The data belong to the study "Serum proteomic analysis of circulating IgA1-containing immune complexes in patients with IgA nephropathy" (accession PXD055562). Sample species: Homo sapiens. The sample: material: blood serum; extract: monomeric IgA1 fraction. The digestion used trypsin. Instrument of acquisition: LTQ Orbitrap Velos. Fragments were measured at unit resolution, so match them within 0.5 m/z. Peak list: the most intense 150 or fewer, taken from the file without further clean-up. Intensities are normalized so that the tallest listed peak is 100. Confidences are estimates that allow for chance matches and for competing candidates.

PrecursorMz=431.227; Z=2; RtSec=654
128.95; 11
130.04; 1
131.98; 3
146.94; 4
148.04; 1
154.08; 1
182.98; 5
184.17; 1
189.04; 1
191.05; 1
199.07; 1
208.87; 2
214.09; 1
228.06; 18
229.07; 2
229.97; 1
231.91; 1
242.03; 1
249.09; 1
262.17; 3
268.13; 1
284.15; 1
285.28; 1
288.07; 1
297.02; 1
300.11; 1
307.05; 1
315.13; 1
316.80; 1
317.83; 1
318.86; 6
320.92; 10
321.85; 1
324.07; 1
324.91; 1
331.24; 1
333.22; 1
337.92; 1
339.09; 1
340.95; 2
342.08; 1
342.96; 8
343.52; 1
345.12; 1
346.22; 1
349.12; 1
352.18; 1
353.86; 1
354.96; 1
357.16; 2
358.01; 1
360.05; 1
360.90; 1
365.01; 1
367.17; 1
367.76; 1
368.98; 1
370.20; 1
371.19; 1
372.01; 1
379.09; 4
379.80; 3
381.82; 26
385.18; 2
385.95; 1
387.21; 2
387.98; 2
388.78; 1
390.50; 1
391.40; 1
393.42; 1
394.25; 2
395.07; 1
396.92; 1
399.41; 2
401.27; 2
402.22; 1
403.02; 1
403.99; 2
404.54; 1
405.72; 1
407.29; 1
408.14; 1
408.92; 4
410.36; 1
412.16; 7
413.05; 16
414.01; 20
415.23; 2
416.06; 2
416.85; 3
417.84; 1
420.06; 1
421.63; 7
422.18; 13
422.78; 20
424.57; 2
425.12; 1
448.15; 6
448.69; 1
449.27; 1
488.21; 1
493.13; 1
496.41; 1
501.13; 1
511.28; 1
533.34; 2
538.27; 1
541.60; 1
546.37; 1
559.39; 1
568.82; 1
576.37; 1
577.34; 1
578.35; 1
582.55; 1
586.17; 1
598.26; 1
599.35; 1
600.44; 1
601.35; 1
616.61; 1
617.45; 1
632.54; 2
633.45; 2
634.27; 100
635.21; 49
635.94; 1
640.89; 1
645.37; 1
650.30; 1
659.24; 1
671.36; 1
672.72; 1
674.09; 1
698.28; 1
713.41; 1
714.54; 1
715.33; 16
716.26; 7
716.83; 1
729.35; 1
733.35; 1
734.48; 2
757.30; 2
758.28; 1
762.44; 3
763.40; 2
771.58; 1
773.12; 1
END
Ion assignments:
  634.27 y5
  635.21 y5 M+1
  228.06 b2
  715.33 b6
  422.18 p-H2O 2+
  128.95 y1-H2O
  146.94 y1
Potential peptides:
- QVEMLNK | toss-up